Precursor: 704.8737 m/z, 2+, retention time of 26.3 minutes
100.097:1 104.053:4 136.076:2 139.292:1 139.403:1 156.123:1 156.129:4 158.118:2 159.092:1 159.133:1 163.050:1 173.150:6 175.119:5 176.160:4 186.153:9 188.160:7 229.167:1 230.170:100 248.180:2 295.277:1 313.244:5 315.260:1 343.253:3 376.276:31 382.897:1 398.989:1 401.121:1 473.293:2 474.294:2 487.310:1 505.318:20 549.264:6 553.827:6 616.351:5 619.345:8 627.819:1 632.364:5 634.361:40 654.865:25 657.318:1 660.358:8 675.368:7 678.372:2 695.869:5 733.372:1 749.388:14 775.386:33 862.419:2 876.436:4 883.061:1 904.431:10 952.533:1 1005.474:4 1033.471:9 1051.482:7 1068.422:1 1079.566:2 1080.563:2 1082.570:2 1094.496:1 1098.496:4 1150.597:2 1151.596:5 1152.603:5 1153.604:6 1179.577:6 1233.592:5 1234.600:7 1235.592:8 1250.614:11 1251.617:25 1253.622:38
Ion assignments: immonium M 104.05, intact tag 230.17, y_1+ 376.28, y_2-H2O+ 487.31, y_2+ 505.32, y_3-H2O+ 616.35, a_3+ 632.36, y_3+ 634.36, b_3+ 660.36, p-H2O++ 695.87, y_4+ 749.39, b_4+ 775.39, a_5+ 876.44, b_5+ 904.43, a_6+ 1005.47, b_6+ 1033.47
Match: (+229.16)-AMK(+100.02)DEEK(+229.16)
Confidence in the match: 90%
Mods: a TMT 6/10/11-plex tag on the N-terminus, succinylation on K3 and a TMT 6/10/11-plex tag on K7; Elemental formula: C54[13C]8H103N11[15N]2O21S; Monoisotopic mass: 1407.7321 Da; Error: +0.5 ppm; Matched intensity: 52%

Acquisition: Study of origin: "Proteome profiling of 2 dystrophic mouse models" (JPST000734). The sample comes from Mus musculus. Experimental condition: strain: C57BL/6 background; material: tibialis anterior muscle; health: mixed: healthy and Duchenne muscular dystrophy models; time: 80 weeks of age; multiplexed genotypes: wild type, mdx, mdx52 (3 mice each); fraction: IEF fraction 22. Proteolytic enzyme: trypsin. Tandem mass spectra were obtained on Q Exactive by means of HCD fragmentation.